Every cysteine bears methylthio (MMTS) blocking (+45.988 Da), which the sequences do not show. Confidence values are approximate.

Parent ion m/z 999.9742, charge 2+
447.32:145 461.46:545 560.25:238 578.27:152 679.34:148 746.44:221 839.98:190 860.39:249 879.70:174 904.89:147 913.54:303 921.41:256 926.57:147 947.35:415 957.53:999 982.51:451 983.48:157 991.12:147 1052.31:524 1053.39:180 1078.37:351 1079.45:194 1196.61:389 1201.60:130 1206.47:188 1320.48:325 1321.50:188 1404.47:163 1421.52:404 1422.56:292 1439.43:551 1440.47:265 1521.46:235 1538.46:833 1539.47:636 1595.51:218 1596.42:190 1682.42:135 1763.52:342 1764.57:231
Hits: {"[+42.0106]-MFSGITNQMSNWVGSVAK": "99%"}
Elemental formula: C87H135N23O27S2
Share of listed intensity explained: 67%
Source protein: Uncharacterized protein (BEMITA_LOCUS9399, A0A9P0ADY8)
Annotated peaks: [(560.25, "y6+"), (746.44, "y7+"), (860.39, "y8+"), (947.35, "y9+"), (1078.37, "y10+"), (1206.47, "y11+"), (1320.48, "y12+"), (1421.52, "y13+"), (839.98, "y16++"), (913.54, "y17++"), (578.27, "b5+"), (679.34, "b6+"), (921.41, "b8+"), (1052.31, "b9+"), (1439.43, "b12+"), (1538.46, "b13+"), (1595.51, "b14+"), (1404.47, "y13-NH3+"), (1521.46, "b13-NH3+"), (991.12, "p-H2O++"), (1053.39, "b9+ M+1"), (1079.45, "y10+ M+1"), (1321.50, "y12+ M+1"), (1422.56, "y13+ M+1"), (1440.47, "b12+ M+1"), (1539.47, "b13+ M+1"), (1596.42, "b14+ M+1")]

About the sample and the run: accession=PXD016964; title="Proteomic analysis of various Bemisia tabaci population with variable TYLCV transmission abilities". Organism of origin: Bemisia tabaci. Experimental condition: material: whole adult insects; medium: cotton seedlings. The digestion used trypsin. Source instrument: LTQ Orbitrap Velos. Low-resolution MS/MS; allow 0.5 m/z on fragment masses.